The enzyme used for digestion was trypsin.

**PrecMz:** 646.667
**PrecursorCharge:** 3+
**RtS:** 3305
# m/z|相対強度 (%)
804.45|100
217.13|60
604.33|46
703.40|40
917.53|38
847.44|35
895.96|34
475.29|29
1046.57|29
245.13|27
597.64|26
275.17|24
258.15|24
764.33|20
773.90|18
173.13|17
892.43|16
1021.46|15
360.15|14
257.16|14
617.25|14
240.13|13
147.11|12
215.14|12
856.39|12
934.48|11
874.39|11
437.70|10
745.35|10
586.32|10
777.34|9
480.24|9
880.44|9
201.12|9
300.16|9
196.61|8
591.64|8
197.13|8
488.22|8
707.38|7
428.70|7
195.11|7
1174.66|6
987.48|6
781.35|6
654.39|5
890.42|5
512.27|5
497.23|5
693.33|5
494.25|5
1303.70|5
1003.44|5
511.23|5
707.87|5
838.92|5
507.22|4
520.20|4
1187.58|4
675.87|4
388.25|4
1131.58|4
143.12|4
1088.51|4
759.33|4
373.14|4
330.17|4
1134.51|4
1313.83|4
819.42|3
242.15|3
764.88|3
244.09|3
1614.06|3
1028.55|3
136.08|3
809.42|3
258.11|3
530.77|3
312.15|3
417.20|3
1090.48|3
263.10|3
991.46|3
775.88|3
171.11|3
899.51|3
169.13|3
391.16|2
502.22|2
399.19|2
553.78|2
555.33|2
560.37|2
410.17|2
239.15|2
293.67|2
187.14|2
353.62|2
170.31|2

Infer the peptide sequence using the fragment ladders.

The precursor has m/z 646.667 and charge 3+, which gives a neutral mass of 1936.979 Da.

In the y series, reading runs from the C-terminus and begins at water plus a proton (19.018):
y1 147.11: +128.09 = K
y2 275.17: +128.06 = Q
y3 388.25: +113.08 = L/I
y4 475.29: +87.04 = S
y5 604.33: +129.04 = E
y6 703.40: +99.07 = V
y7 804.45: +101.05 = T
y8 917.53: +113.08 = L/I
y9 1046.57: +129.04 = E
y10 1174.66: +128.09 = K
y11 1303.70: +129.04 = E
From the last y ion up to MH+: 634.29 = a gap, left open

Take a proton (1.007) as the start and read the b series from the N-terminus:
b2 245.13: +244.12 = tentatively F + P, or L/I + M, order unknown
b4 507.22: +262.09 = tentatively D + F, or M + M, order unknown
b6 764.33: +257.11 = tentatively A + W, or E + Q, order unknown
b7 892.43: +128.10 = K
b8 1021.46: +129.03 = E

Between the cleavages of b 507.22 and y 1303.70, by the precursor mass: 128.07 = Q

Sequence with mass gaps: {244.12}{262.09}QEKELTVESLQK. Any L could be I.

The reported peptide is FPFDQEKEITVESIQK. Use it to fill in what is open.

- FP: calculated 244.121, observed 244.12
- FD: calculated 262.095, observed 262.09
Its calculated mass is 1936.978 Da, and the precursor gives 1936.979.

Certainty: almost certain, 99%
Interpreted peaks:
| m/z | ion |
|---|---|
| 147.11 | y1 |
| 275.17 | y2 |
| 388.25 | y3 |
| 475.29 | y4 |
| 604.33 | y5 |
| 703.40 | y6 |
| 804.45 | y7 |
| 917.53 | y8 |
| 1046.57 | y9 |
| 1174.66 | y10 |
| 1303.70 | y11 |
| 773.90 | y13++ |
| 847.44 | y14++ |
| 895.96 | y15++ |
| 597.64 | y15+++ |
| 245.13 | b2 |
| 507.22 | b4 |
| 764.33 | b6 |
| 892.43 | b7 |
| 1021.46 | b8 |
| 511.23 | b8++ |
| 775.88 | b13++ |
| 257.16 | y2-H2O |
| 258.15 | y2-NH3 |
| 586.32 | y5-H2O |
| 899.51 | y8-H2O |
| 1028.55 | y9-H2O |
| 707.38 | y12-H2O++ |
| 707.87 | y12-NH3++ |
| 764.88 | y13-H2O++ |
| 838.92 | y14-NH3++ |
| 437.70 | b7-H2O++ |
| 1003.44 | b8-H2O |
| 502.22 | b8-H2O++ |
| 217.13 | a2 |
| 173.13 | internal TV-CO |
| 187.14 | internal IT-CO |
| 197.13 | internal IT-H2O |
| 201.12 | internal TV |
| 215.14 | internal IT |
| 242.15 | internal IQ |
| 244.09 | internal DQ |
| 263.10 | internal FD |
| 312.15 | internal TVE-H2O |
| 330.17 | internal TVE |
| 360.15 | internal PFD |
| 373.14 | internal DQE |
| 391.16 | internal FDQ |
| 417.20 | internal TVES |
| 488.22 | internal PFDQ |
| 520.20 | internal FDQE |
| 617.25 | internal PFDQE |
| 745.35 | internal PFDQEK |